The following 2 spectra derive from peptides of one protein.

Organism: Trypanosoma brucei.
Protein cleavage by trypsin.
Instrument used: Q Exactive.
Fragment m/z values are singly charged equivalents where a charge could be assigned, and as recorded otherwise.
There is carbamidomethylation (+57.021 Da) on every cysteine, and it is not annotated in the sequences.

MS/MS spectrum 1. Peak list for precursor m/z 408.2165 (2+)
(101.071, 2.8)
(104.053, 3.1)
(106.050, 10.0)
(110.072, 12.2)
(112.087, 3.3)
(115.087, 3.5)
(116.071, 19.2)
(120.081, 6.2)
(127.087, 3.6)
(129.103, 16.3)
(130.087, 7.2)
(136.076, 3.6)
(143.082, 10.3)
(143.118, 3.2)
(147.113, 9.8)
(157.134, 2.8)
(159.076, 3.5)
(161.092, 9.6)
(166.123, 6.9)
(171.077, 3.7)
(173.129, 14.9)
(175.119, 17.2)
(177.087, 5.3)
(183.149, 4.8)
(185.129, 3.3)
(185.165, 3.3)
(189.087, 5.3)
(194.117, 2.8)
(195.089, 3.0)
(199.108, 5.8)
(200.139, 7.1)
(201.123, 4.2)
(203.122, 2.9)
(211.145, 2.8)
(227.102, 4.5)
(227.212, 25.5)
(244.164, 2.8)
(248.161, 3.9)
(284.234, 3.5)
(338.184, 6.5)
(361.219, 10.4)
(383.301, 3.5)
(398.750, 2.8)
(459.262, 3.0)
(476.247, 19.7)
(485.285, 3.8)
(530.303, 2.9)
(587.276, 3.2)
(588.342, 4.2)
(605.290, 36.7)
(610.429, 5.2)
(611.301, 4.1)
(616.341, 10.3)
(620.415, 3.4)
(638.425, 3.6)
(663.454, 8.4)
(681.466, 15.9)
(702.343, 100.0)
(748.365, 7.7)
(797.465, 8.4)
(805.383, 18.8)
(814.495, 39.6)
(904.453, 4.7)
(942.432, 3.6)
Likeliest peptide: LPEDSVR
Estimated confidence: firm, 98%
Assigned peaks:
- 112.087: imm R-NH3
- 175.119: y1
- 183.149: a2
- 211.145: b2
- 361.219: y3
- 476.247: y4
- 587.276: y5-H2O
- 605.290: y5
- 702.343: y6

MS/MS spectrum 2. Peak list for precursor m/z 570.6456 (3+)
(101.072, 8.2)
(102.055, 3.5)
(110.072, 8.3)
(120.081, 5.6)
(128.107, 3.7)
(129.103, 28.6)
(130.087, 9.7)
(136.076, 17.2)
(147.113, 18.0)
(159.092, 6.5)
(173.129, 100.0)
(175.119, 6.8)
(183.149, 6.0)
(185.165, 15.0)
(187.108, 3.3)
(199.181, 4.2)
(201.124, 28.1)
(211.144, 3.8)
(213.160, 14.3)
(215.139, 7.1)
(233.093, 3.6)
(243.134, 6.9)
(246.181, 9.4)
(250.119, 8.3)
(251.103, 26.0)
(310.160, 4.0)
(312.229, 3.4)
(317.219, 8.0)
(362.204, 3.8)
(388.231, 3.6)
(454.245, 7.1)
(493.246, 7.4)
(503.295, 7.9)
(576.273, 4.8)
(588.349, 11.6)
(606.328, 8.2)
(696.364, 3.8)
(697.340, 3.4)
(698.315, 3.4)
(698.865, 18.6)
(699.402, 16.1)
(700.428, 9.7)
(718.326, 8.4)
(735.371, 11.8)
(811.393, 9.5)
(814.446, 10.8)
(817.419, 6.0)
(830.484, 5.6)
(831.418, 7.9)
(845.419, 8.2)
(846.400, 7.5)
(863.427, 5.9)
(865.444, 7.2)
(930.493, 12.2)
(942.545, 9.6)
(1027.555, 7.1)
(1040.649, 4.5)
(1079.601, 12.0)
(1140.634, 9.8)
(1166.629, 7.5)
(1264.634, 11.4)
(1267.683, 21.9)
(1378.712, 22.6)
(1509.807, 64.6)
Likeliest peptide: SLIETSHKDPVWAVK
Estimated confidence: firm, 99%
Assigned peaks:
- 102.055: imm E
- 110.072: imm H
- 129.103: y1-H2O
- 130.087: y1-NH3
- 147.113: y1
- 159.092: imm W
- 173.129: a2
- 201.124: b2
- 215.139: internal IE-CO
- 243.134: internal IE
- 246.181: y2
- 317.219: y3
- 454.245: internal TSHK
- 503.295: y4
- 698.865: y12^2+
- 814.446: y7
- 942.545: y8
- 1079.601: y9
- 1166.629: y10
- 1267.683: y11
- 1378.712: y12-H2O
- 1509.807: y13

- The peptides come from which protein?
  Dynein, putative (Tb11.01.5910, Q382A7).

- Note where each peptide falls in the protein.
  SLIETSHKDPVWAVK (258-272), LPEDSVR (307-313).

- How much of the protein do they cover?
  22 of 602 residues; coverage 4%.